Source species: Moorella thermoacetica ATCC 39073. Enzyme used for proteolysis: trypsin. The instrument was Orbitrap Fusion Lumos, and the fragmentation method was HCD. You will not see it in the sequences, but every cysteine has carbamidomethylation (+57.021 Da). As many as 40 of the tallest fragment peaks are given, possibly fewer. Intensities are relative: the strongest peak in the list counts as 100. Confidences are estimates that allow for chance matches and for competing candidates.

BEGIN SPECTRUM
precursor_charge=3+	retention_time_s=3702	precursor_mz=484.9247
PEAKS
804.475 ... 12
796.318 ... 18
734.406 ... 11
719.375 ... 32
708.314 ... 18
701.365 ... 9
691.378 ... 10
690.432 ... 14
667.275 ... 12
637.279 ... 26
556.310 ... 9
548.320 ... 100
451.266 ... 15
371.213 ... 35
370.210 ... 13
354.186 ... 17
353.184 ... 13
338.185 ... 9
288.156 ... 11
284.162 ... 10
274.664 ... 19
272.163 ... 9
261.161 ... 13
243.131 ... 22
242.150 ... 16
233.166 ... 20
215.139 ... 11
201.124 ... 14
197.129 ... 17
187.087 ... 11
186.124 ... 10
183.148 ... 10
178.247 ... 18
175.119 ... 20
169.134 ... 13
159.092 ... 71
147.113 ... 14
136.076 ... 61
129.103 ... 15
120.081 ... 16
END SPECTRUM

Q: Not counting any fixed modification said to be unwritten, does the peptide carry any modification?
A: None.

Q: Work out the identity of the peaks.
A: y1 +R (175.12), y2 +Y (338.19), y3 +L (451.27), y4 +P (548.32), y4 2+ (274.66), y5 +W (734.41), b6 (556.31), b7 +Y (719.38), b7-H2O (701.37), a7 (691.38), Y immonium (136.08), W immonium (159.09)

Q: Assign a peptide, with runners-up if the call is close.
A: KAVEAGYWPLYR
Chance of being right: 99%

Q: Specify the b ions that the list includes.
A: b6 and b7.

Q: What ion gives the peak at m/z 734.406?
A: Assignment for m/z 734.406: y5, i.e. the last 5 residues (WPLYR), charge 1+.

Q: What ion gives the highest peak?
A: The signal at m/z 548.320 corresponds to y4, namely the last 4 residues (PLYR), charge 1+.